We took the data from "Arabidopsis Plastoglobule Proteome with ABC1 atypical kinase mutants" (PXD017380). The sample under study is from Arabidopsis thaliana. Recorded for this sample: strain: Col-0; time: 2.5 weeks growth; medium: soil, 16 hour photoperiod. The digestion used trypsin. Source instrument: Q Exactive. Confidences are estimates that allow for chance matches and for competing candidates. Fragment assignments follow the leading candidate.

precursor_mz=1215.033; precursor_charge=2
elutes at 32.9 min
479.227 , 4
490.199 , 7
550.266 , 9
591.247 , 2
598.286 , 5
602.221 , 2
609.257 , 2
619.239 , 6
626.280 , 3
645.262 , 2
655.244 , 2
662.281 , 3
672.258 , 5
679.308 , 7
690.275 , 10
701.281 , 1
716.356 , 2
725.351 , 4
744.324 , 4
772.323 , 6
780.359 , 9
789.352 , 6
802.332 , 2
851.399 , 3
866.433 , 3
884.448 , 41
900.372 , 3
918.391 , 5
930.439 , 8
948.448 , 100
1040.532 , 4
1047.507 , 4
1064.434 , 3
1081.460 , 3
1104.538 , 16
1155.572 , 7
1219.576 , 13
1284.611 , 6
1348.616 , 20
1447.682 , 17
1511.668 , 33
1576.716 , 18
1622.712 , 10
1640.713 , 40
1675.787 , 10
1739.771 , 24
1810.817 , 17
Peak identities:
479.23 → y4
550.27 → y5 +A
679.31 → y6 +E
780.36 → y7 +T
851.40 → y8 +A
948.45 → y9 +P
1047.51 → y10 +V
1104.54 → y11 +G
1219.58 → y12 +D
1348.62 → y13 +E
1511.67 → y14 +Y
1640.71 → y15 +E
1739.77 → y16 +V
1810.82 → y17 +A
490.20 → b4
619.24 → b5 +E
690.28 → b6 +A
789.35 → b7 +V
918.39 → b8 +E
1081.46 → b9 +Y
662.28 → y6-NH3
716.36 → y7-CH4SO
884.45 → y9-CH4SO
930.44 → y9-H2O
1040.53 → y11-CH4SO
1155.57 → y12-CH4SO
1284.61 → y13-CH4SO
1576.72 → y15-CH4SO
1622.71 → y15-H2O
1675.79 → y16-CH4SO
602.22 → b5-NH3
626.28 → b6-CH4SO
672.26 → b6-H2O
725.35 → b7-CH4SO
772.32 → b7-NH3
900.37 → b8-H2O
1064.43 → b9-NH3
591.25 → a5
598.29 → int. PATEAQ
Call: M[Oxidation]LNDEAVEYEDGVPATEAQM[Oxidation]GK - 99%
PTMs: oxidation on M1 and oxidation on M20
Chemical formula: C100H157N25O41S2
Monoisotopic mass: 2428.0410 Da
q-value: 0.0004